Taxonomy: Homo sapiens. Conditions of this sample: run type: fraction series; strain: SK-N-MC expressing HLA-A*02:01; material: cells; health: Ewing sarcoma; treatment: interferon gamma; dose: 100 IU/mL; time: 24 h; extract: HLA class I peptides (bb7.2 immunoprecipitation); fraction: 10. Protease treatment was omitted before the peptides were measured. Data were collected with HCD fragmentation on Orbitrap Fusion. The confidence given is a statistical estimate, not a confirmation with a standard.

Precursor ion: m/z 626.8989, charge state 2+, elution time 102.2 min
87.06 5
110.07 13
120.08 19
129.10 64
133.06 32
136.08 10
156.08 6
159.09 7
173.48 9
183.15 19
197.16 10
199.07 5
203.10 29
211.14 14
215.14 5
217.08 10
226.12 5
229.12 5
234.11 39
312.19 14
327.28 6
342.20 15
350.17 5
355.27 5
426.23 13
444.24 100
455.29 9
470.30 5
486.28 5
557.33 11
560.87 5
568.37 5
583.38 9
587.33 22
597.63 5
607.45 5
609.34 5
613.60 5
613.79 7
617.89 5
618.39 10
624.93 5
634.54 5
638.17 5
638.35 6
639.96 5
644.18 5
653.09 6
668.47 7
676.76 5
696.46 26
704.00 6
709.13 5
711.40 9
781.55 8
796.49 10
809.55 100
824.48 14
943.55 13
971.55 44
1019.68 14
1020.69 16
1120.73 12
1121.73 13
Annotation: 133.06 y1, 234.11 y2, 444.24 y4, 557.33 y5, 355.27 b3, 470.30 b4, 583.38 b5, 696.46 b6, 809.55 b7, 1019.68 b9, 1120.73 b10, 560.87 b10++, 217.08 y2-NH3, 426.23 y4-H2O, 327.28 a3, 668.47 a6, 781.55 a7, 617.89 parent-H2O++, 183.15 internal IP-CO, 211.14 internal IP, 215.14 internal LT, 229.12 internal LD, 312.19 internal PLT, 342.20 internal ILD, 455.29 internal ILDL, 87.06 N immonium, 1020.69 b9 isotope, 1121.73 b10 isotope
Possible peptides:
1. KILDLLIPLTN (0.99)
Molecular formula: C59H105N13O16
Protein: Ankyrin repeat and SOCS box protein 3 (ASB3, Q9Y575)
Measured neutral mass: 1251.783 Da